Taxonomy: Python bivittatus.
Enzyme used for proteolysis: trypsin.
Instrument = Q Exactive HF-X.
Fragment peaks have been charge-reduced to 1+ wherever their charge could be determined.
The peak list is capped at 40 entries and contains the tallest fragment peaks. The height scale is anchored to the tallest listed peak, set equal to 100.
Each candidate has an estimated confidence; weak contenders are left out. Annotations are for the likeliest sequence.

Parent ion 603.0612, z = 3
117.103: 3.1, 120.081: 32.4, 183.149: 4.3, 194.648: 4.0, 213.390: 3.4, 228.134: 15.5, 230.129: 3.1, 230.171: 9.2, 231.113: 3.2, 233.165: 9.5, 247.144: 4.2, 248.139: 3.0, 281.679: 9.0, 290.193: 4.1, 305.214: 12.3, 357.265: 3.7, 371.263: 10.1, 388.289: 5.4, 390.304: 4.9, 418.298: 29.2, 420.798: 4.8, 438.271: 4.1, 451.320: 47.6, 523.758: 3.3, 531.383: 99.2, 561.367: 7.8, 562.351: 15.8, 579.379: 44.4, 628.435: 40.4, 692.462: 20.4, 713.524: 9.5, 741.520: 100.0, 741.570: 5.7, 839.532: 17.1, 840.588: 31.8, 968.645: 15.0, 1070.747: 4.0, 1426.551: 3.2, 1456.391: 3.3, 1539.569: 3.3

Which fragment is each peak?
{"y1": 451.320, "y2": 579.379, "y2^2": 290.193, "y3": 692.462, "y4": 839.532, "b1": 418.298, "b2": 531.383, "b3": 628.435, "b4": 741.520, "b5": 840.588, "b6": 968.645, "y2-H2O": 561.367, "y2-NH3": 562.351, "y2-NH3^2": 281.679, "a1": 390.304, "a4": 713.524, "int. VQ": 228.134, "int. PIVQ": 438.271, "Imm-F": 120.081, "intact tag": 305.214}

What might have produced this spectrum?
[+304.2071]-LLPIVQFLQK[+304.2071]
Probability correct: 99%

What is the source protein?
Periodic tryptophan protein 2 homolog (PWP2, A0A9F2Q410), residues 840 to 849.

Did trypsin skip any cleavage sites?
Count: 0.

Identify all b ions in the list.
b1, b2, b3, b4, b5 and b6.

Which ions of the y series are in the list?
y1, y2, y3 and y4.